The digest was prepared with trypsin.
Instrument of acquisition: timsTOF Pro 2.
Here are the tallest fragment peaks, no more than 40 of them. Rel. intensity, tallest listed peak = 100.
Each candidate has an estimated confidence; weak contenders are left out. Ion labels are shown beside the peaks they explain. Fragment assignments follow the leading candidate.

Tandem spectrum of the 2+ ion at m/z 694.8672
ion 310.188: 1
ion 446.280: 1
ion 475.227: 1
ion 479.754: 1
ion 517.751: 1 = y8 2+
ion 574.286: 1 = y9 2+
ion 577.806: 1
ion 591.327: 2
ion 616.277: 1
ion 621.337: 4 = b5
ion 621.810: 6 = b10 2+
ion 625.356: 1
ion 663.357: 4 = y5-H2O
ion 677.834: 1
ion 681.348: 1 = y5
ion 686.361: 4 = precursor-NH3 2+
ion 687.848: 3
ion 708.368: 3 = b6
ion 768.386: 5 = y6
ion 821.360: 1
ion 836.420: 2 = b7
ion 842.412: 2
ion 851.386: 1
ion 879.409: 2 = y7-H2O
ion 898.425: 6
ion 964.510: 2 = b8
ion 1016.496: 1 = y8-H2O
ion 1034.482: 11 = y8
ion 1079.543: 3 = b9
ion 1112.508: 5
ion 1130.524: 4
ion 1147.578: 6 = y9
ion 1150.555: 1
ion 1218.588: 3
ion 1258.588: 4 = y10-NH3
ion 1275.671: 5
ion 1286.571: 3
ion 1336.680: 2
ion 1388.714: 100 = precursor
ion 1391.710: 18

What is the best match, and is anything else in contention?
LQLHESQKDYK
Reliability: highly likely

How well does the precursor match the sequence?
From the calculated m/z, 694.8621, an error of +7.4 ppm follows.

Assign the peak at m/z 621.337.
m/z 621.337 is b5: the first 5 residues (LQLHE), charge 1+.